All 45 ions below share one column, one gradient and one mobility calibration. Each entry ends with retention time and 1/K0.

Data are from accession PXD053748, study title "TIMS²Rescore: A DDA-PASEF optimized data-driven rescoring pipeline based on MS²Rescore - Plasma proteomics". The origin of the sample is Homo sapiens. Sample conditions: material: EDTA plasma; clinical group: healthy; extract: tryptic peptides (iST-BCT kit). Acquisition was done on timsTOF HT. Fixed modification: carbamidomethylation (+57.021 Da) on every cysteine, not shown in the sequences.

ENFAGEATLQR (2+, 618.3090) RT 29.4 min; 1/K0 = 0.963
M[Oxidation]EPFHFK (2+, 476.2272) RT 26.2 min; 1/K0 = 0.818
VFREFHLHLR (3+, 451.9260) RT 36.5 min; 1/K0 = 0.788
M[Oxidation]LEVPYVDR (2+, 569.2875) RT 44.2 min; 1/K0 = 0.886
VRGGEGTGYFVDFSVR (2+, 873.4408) RT 47.5 min; 1/K0 = 1.113
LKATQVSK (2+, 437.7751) RT 6.2 min; 1/K0 = 0.803
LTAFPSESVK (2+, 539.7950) RT 33.9 min; 1/K0 = 0.880
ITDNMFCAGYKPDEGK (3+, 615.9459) RT 37.2 min; 1/K0 = 0.910
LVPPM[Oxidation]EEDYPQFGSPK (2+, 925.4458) RT 46.1 min; 1/K0 = 1.148
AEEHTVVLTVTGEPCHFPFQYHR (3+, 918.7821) RT 47.3 min; 1/K0 = 1.074
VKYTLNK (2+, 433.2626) RT 11.0 min; 1/K0 = 0.795
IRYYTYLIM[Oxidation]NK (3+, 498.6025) RT 43.1 min; 1/K0 = 0.788
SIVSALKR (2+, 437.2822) RT 22.5 min; 1/K0 = 0.816
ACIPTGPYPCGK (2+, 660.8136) RT 32.2 min; 1/K0 = 0.940
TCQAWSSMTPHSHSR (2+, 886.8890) RT 19.2 min; 1/K0 = 1.139
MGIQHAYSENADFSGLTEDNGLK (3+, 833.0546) RT 46.5 min; 1/K0 = 0.983
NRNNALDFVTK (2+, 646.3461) RT 32.0 min; 1/K0 = 0.933
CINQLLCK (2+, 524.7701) RT 34.0 min; 1/K0 = 0.880
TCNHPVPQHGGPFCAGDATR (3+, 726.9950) RT 20.0 min; 1/K0 = 0.904
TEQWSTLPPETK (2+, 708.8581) RT 37.1 min; 1/K0 = 0.962
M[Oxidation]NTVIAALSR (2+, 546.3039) RT 39.5 min; 1/K0 = 0.896
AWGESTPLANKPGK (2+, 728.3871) RT 26.3 min; 1/K0 = 1.023
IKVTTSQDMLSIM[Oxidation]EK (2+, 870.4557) RT 41.7 min; 1/K0 = 1.121
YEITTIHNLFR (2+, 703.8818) RT 48.2 min; 1/K0 = 1.065
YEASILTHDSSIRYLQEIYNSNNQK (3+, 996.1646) RT 49.1 min; 1/K0 = 1.071
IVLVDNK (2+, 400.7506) RT 23.3 min; 1/K0 = 0.792
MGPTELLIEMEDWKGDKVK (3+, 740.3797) RT 51.2 min; 1/K0 = 0.992
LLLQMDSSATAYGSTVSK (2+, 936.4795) RT 47.9 min; 1/K0 = 1.164
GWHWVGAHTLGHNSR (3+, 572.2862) RT 27.6 min; 1/K0 = 0.852
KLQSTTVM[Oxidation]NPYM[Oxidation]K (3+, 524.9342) RT 18.7 min; 1/K0 = 0.806
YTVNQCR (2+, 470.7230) RT 8.0 min; 1/K0 = 0.851
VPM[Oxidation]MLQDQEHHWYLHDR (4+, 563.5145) RT 40.2 min; 1/K0 = 0.806
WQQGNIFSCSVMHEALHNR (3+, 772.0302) RT 47.3 min; 1/K0 = 1.011
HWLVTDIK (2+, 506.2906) RT 39.8 min; 1/K0 = 0.872
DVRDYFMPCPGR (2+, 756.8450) RT 46.5 min; 1/K0 = 1.015
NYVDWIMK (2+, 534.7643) RT 49.5 min; 1/K0 = 0.869
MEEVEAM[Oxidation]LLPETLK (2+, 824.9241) RT 49.8 min; 1/K0 = 1.084
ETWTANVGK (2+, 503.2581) RT 23.4 min; 1/K0 = 0.824
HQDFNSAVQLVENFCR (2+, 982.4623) RT 50.3 min; 1/K0 = 1.165
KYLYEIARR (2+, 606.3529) RT 22.5 min; 1/K0 = 0.934
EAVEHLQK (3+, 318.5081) RT 7.3 min; 1/K0 = 0.699
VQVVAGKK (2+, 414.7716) RT 6.3 min; 1/K0 = 0.781
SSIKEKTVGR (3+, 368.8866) RT 5.7 min; 1/K0 = 0.733
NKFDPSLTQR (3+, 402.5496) RT 21.1 min; 1/K0 = 0.743
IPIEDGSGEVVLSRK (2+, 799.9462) RT 37.7 min; 1/K0 = 1.098